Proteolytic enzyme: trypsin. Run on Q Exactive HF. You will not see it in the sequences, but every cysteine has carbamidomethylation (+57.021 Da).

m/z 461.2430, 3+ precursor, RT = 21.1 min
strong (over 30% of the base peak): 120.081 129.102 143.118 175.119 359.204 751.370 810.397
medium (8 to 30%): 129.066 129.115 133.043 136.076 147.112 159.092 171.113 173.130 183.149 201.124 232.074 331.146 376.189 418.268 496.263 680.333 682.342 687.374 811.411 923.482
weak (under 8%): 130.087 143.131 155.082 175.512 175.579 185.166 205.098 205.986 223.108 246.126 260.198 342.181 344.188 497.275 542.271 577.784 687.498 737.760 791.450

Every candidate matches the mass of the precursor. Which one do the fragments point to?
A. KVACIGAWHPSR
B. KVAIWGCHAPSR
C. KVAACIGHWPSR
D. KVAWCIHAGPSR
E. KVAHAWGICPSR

Candidate A.

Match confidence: 0.99
Assignments: 359.204 (y3); 810.397 (y7); 175.119 (y1); 496.263 (y4); 159.092 (Imm-W); 923.482 (y8); 682.342 (y5); 133.043 (Imm-C(cam)); 331.146 (int(VAC)); 129.115 (Imm-R); 577.784 (y10^2); 342.181 (y3-NH3)